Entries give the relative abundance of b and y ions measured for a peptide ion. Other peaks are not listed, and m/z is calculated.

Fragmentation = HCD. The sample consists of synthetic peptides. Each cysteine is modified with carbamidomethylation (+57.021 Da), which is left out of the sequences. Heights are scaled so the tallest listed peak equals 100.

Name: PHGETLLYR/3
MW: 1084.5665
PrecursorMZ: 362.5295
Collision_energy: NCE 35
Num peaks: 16
146.57 1 b_3^2
169.59 1 y_2^2
175.12 44 y_1
211.10 2 b_4^2
226.14 3 y_3^2
235.12 47 b_2
261.62 2 b_5^2
292.14 8 b_3
318.16 1 b_6^2
338.18 83 y_2
421.18 15 b_4
451.27 100 y_3
522.23 16 b_5
564.35 10 y_4
635.31 5 b_6
665.40 1 y_5

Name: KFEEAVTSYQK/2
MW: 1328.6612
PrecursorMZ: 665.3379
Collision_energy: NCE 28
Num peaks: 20
147.11 48 y_1
275.17 26 y_2
276.17 29 b_2
405.21 20 b_3
438.23 18 y_3
525.27 23 y_4
534.26 20 b_4
601.29 11 y_10^2
605.29 15 b_5
626.31 51 y_5
704.36 27 b_6
725.38 29 y_6
796.42 37 y_7
805.41 16 b_7
892.44 26 b_8
925.46 42 y_8
1054.51 100 y_9
1055.50 59 b_9
1183.56 24 b_10
1201.57 94 y_10

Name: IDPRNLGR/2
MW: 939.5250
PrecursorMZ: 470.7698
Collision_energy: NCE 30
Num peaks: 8
175.12 1 y_1
229.12 1 b_2
232.14 1 y_2
308.19 1 y_5^2
345.22 1 y_3
356.71 100 y_6^2
459.27 1 y_4
766.42 1 b_7

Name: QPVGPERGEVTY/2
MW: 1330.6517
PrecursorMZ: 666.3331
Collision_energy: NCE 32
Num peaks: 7
182.08 100 y_1
283.13 95 y_2
575.80 31 b_11^2
950.46 59 y_8
950.47 59 b_9
1007.48 85 y_9
1106.55 80 y_10